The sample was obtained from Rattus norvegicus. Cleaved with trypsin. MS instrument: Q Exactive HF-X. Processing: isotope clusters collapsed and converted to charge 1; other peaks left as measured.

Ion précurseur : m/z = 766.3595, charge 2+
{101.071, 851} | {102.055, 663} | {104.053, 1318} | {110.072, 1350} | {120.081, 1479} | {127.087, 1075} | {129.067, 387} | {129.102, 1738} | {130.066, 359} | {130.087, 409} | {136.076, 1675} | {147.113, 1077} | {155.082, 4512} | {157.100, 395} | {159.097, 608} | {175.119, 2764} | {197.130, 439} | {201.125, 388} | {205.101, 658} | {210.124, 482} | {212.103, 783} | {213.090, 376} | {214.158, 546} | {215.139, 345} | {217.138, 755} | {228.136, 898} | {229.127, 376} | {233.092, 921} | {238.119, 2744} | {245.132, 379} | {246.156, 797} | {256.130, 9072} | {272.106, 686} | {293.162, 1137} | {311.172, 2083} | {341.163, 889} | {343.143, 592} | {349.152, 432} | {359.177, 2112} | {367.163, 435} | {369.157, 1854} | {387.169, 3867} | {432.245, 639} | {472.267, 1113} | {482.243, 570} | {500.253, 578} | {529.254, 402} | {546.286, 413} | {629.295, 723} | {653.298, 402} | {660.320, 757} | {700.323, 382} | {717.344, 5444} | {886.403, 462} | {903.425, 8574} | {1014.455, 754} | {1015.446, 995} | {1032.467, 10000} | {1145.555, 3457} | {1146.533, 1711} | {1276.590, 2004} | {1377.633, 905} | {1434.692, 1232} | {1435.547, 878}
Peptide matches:
1. PGTMIEWGNNWAR	99%
Chemical formula: C68H98N20O19S
Precursor mass error: +0.4 ppm
Intensity explained: 72%
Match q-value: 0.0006
Protein: Nipsnap homolog 1 (Nipsnap1, A0A8I6ALY8)
Position in protein: 224-236
Taxon: Rattus norvegicus
Measured neutral mass: 1530.704 Da
Assignments: 102.055 -> E immonium | 104.053 -> M immonium | 127.087 -> a2 | 155.082 -> b2 | 175.119 -> y1 | 217.138 -> int MI-CO | 228.136 -> a3 | 229.127 -> y2-NH3 | 238.119 -> b3-H2O | 245.132 -> int MI | 246.156 -> y2 | 256.130 -> b3 | 359.177 -> y6²⁺ | 369.157 -> b4-H2O | 387.169 -> b4 | 482.243 -> b5-H2O | 500.253 -> b5 | 529.254 -> y4-NH3 | 546.286 -> y4 | 629.295 -> b6 | 660.320 -> y5 | 700.323 -> y6-NH3 | 717.344 -> y6 | 886.403 -> y7-NH3 | 903.425 -> y7 | 1014.455 -> y8-H2O | 1015.446 -> y8-NH3 | 1032.467 -> y8 | 1145.555 -> y9 | 1276.590 -> y10 | 1377.633 -> y11